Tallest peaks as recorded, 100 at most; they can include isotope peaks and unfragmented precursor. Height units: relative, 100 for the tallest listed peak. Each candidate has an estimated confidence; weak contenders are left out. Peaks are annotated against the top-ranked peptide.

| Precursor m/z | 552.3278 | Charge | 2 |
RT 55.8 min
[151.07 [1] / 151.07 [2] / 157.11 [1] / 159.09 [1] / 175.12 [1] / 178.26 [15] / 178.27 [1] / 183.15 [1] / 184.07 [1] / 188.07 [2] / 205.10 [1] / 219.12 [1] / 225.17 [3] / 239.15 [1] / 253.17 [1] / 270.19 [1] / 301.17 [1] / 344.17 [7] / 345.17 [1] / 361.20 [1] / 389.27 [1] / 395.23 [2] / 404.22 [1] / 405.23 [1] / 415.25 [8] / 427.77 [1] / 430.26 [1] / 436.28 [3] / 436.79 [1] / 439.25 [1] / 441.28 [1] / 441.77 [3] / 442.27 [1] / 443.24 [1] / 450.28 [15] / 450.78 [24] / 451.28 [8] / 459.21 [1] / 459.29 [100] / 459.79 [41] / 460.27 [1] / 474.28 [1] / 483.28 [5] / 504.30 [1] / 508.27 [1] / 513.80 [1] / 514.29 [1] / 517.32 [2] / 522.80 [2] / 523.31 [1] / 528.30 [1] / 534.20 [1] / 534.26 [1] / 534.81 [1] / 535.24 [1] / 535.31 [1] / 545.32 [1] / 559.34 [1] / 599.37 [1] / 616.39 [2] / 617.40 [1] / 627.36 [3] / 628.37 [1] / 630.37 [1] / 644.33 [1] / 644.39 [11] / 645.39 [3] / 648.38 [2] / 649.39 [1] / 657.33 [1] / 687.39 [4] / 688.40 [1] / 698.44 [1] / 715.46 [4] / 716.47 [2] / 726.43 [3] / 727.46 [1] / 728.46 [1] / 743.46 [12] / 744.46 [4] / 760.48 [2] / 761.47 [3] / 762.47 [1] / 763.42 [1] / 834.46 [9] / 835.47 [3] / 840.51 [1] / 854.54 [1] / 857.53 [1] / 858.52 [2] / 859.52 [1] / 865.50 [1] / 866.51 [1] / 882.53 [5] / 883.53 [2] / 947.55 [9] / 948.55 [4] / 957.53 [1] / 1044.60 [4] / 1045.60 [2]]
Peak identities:
  205.10 y1 +W
  361.20 y2 +R
  460.27 y3 +V
  559.34 y4 +V
  630.37 y5 +A
  687.39 y6 +G
  834.46 y7 +F
  947.55 y8 +L
  270.19 b2 +RL
  474.28 b4 +FG
  545.32 b5 +A
  644.39 b6 +V
  743.46 b7 +V
  450.28 b8 2+ +R
  344.17 y2-NH3
  443.24 y3-NH3
  253.17 b2-NH3
  528.30 b5-NH3
  627.36 b6-NH3
  726.43 b7-NH3
  882.53 b8-NH3
  441.28 b8-H2O 2+
  441.77 b8-NH3 2+
  389.27 a3
  517.32 a5
  616.39 a6
  715.46 a7
  159.09 W immonium
  345.17 y2-NH3 iso1
  442.27 b8-NH3 2+ iso1
  617.40 a6 iso1
  628.37 b6-NH3 iso1
  645.39 b6 iso1
  688.40 y6 iso1
  716.47 a7 iso1
  744.46 b7 iso1
  835.47 y7 iso1
  883.53 b8-NH3 iso1
  948.55 y8 iso1
Interpretation: RLFGAVVRW
Estimated confidence: secure, 99%
Modifications: none
Formula: C53H82N16O10
Mass error: +1.0 ppm
Bond coverage: 8 of 8
Protein match: BTB/POZ domain-containing protein 1 (BTBD1, Q9H0C5)
Neutral mass: 1102.641 Da
Order taken from the database: none

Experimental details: The sample under study is from Homo sapiens. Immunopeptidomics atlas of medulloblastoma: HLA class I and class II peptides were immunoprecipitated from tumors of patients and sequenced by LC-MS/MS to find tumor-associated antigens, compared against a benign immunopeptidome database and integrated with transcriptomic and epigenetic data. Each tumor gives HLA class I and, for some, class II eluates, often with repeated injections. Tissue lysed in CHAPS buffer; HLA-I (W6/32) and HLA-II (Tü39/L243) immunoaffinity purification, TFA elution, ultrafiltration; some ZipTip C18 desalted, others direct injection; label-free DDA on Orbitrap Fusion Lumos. Was there a digestion step? No, the peptides were measured without protease treatment. Recorded with CID fragmentation (instrument: Orbitrap Fusion Lumos).